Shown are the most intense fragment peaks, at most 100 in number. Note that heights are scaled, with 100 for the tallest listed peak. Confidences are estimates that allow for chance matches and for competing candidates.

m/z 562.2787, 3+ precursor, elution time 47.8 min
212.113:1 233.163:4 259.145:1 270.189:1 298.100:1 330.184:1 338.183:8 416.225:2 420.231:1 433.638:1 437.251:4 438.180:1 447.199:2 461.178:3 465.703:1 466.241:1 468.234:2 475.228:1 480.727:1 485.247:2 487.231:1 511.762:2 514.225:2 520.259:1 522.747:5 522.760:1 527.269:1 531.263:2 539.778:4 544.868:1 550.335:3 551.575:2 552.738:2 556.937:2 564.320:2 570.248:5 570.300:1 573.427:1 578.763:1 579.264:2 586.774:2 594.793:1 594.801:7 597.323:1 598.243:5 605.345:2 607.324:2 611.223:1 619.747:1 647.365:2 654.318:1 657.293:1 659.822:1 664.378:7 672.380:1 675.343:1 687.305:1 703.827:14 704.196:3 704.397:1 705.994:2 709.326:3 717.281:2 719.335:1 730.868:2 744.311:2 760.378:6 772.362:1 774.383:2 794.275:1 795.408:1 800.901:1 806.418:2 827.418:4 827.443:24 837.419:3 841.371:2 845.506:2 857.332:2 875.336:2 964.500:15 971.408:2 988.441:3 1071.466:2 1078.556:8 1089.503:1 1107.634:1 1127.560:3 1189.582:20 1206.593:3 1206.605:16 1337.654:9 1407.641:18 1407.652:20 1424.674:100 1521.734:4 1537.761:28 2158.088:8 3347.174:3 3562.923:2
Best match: FISMQNHYNLVYR
Probability correct: 99%
Modifications: none | Molecular formula: C77H113N21O20S | Explained intensity: 58% | Cleavages seen: 11 of 12 | Stretches of unproven order: Y12-R13
Annotated peaks:
ion	m/z
y11	1424.674
y12	1537.761
y6	827.443
y9-NH3	1189.582
y11-NH3	1407.652
y9	1206.605
y7	964.500
y10	1337.654
y2	338.183
y5	664.378
y12-H2O 2+	760.378
y3	437.251
y8 2+	539.778
a2	233.163
internal SMQN	461.178
y4	550.335
y8-NH3 2+	531.263
b7-NH3	841.371
b3-H2O	330.184

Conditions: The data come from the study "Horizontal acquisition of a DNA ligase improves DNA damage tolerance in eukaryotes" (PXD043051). The sample derives from Adineta vaga. Experimental condition: material: whole animal soluble protein extract. The peptides result from digestion with trypsin. Spectrometer: timsTOF Pro.